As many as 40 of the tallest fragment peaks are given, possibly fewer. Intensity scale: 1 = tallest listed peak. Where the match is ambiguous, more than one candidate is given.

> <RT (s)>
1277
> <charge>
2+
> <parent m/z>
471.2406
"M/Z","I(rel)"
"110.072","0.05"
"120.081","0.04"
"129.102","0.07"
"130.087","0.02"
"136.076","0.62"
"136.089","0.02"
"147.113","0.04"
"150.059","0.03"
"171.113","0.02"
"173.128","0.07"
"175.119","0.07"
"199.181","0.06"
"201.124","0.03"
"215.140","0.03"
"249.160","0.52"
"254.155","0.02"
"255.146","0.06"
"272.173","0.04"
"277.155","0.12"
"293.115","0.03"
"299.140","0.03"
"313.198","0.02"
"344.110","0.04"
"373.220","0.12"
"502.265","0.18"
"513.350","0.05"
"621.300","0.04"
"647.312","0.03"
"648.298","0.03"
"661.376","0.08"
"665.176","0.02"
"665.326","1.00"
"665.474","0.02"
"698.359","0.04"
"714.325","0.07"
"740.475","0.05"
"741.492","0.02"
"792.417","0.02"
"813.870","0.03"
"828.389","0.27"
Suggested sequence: LYYETPR
How sure: 0.99
Elemental formula: C44H64N10O13; Calculated monoisotopic mass: 940.4654 Da; Mass error: +1.3 ppm; From protein: Zinc finger TRAF-type-containing protein 1 (Zftraf1, P0DW87); Protein positions: 285-291; Protein's organism: Mus musculus; Order taken from the database: none
What each peak is: {"y1+": 175.119, "y2+": 272.173, "y3+": 373.220, "y4+": 502.265, "y5+": 665.326, "y6+": 828.389, "b2+": 277.155, "y2-NH3+": 255.146, "y5-H2O+": 647.312, "y5-NH3+": 648.298, "a2+": 249.160, "int(YE)": 293.115, "imm Y": 136.076}

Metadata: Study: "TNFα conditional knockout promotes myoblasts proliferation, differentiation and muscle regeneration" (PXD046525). The biological source of the sample is Mus musculus. Conditions of this sample: material: primary myoblasts; genotype: floxed control (Tnf flox); time: 2 days differentiation; extract: nuclear protein fraction. Digestion enzyme: trypsin. Note that the data were acquired on Orbitrap Exploris 480 with HCD fragmentation.